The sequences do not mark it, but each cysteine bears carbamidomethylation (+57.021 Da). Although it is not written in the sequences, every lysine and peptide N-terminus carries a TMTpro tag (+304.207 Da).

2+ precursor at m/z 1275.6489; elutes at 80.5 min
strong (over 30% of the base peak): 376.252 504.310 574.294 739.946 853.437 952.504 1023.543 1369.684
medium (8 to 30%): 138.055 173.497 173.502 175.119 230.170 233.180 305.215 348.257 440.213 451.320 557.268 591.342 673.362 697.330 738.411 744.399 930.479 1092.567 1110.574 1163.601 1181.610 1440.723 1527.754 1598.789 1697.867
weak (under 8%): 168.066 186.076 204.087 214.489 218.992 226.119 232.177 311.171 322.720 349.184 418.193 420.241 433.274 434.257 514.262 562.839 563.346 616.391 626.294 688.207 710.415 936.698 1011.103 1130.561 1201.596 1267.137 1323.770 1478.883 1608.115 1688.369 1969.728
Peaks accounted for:
175.119 → y_1
349.184 → y_3
574.294 → y_5
673.362 → y_6
744.399 → y_7
930.479 → y_8
1130.561 → y_10
1201.596 → y_11
1369.684 → y_13
1440.723 → y_14
1527.754 → y_15
1598.789 → y_16
1697.867 → y_17
376.252 → b_1
504.310 → b_2
591.342 → b_3
738.411 → b_4
853.437 → b_5
952.504 → b_6
1023.543 → b_7
1110.574 → b_8
1181.610 → b_9
557.268 → y_5-NH3
1092.567 → b_8-H2O
1163.601 → b_9-H2O
348.257 → a_1
563.346 → a_3
710.415 → a_4
1267.137 → parent-NH3^2+
226.119 → internal-PQ
311.171 → internal-APAA
440.213 → internal-PAAAE
626.294 → internal-PAAAEW
305.215 → intact tag
Peptide call: AQSFDVASAPAAAEWAVPQSSR
Match probability: 99%
Lower-ranked matches: none in contention
Modified residues: only the fixed ones
Calculated mass: 2549.2835 Da
Error: -0.1 ppm
Cleavages seen: 17 of 21
From protein: Intersectin-1 (Itsn1, Q9WVE9)
Position in protein: 201-222
Species: Rattus norvegicus
Stretches of unproven order: P10-A11, A13-E14, P18-Q19

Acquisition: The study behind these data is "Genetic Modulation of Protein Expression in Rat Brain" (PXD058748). The material is from Rattus norvegicus. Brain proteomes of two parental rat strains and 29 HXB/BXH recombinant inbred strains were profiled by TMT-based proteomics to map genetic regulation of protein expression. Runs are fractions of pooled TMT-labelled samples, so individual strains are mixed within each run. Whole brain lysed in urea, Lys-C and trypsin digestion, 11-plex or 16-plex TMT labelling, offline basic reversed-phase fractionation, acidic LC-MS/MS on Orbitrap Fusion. Sample details: material: whole brain. Cleavage enzyme: trypsin. Precursors were fragmented using HCD; instrument: Orbitrap Fusion.